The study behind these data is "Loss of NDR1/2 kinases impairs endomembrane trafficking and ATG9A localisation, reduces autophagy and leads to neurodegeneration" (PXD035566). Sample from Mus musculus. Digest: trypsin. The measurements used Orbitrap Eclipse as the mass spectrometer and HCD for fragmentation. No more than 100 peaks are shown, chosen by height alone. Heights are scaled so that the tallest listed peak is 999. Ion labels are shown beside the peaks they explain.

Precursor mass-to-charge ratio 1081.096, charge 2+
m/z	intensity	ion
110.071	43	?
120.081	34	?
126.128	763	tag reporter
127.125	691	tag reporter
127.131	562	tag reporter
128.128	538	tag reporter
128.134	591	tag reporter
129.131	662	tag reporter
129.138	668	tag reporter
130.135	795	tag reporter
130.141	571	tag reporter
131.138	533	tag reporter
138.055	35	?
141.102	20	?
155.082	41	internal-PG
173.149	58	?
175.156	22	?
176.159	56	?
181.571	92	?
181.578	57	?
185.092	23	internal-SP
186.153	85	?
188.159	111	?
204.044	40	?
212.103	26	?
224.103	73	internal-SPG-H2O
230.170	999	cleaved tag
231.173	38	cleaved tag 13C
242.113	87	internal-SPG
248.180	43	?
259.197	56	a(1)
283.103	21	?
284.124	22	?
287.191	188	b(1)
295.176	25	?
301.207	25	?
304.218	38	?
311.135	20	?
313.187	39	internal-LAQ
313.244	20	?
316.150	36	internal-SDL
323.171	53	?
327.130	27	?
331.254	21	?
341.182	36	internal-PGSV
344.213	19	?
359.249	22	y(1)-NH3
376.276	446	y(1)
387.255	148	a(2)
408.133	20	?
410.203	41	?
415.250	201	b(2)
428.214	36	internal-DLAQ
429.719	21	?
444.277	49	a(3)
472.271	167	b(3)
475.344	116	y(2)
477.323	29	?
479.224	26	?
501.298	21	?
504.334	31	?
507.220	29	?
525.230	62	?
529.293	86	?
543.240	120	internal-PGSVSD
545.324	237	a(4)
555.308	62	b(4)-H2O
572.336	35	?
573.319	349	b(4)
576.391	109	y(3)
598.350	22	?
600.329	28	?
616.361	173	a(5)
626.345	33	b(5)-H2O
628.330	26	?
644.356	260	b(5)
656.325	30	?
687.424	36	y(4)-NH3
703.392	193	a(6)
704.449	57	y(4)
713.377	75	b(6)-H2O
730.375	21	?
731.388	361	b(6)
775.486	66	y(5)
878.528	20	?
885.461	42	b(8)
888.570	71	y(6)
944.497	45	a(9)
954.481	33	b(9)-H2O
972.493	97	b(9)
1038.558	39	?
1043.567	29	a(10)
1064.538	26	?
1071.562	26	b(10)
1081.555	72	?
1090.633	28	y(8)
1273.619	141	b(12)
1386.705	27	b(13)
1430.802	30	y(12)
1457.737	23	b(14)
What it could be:
1) (tmt)-GQGTASPGSVSDLAQTVK(tmt) | very high
Theoretical neutral mass: 2160.1792 Da
Share of listed intensity explained: 88%
Backbone bonds with an ion: 15 of 17
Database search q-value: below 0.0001
Measured neutral mass: 2160.177 Da
Order taken from the database: P7-G8, S11-D12